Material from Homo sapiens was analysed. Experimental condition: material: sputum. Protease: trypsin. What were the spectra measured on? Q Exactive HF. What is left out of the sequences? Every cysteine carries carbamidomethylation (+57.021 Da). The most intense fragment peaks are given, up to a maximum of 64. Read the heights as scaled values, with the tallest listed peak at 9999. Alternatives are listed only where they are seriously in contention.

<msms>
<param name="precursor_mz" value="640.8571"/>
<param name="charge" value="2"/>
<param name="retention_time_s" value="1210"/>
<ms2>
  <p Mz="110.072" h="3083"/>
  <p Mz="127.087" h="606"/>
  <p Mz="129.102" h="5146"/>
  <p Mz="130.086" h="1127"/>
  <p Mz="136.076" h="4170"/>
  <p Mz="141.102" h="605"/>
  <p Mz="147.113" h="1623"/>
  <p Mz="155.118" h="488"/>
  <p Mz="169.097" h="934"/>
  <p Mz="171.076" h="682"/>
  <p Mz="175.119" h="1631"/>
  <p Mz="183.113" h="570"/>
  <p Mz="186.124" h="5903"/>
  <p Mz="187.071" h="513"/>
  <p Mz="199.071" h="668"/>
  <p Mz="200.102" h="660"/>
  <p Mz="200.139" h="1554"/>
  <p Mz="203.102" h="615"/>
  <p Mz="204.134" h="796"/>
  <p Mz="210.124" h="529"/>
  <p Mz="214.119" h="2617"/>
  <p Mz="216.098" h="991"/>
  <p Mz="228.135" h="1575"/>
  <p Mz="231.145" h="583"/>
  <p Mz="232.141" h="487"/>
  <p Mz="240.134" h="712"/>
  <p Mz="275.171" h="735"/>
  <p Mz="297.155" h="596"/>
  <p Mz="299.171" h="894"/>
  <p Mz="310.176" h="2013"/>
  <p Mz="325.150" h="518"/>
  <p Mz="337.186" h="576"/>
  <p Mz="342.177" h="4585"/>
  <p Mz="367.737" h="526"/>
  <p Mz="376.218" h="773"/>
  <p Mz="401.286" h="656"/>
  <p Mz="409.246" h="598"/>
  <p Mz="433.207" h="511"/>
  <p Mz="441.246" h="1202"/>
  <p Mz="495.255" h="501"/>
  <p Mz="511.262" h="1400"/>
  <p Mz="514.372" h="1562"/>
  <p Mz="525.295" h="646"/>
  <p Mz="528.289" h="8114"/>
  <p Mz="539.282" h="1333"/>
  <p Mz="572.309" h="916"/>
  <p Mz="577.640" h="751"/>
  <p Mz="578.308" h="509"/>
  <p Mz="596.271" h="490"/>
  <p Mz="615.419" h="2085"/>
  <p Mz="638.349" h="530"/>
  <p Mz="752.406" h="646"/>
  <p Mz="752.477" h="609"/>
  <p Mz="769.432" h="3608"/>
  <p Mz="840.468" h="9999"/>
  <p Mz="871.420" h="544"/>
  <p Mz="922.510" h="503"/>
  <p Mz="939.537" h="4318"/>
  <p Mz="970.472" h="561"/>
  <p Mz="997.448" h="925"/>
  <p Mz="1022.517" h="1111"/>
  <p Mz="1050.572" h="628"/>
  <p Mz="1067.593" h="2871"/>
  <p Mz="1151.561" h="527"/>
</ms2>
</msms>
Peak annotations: 840.468: y8; 528.289: y5; 186.124: a2; 342.177: b3; 939.537: y9; 769.432: y7; 1067.593: y10; 214.119: b2; 175.119: y1; 228.135: VQ internal; 200.139: VQ-CO internal; 511.262: y5-NH3; 441.246: b4; 169.097: PA internal; 299.171: QVA internal; 200.102: AQ internal; 752.406: y7-NH3; 1050.572: y10-NH3; 141.102: PA-CO internal; 297.155: PAQ internal; 325.150: b3-NH3; 922.510: y9-NH3; 495.255: b5-NH3; 232.141: y2
Peptide candidates:
1. NVQVAQLPAQGR | 0.99
PTMs: none
Precursor mass error: -0.0 ppm
Share of listed intensity explained: 57%
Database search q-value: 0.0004
From protein: Neutrophil elastase (ELANE, P08246)
Neutral mass: 1279.700 Da
Residues the ladder does not order: N1-V2, Q6-L7, P8-Q10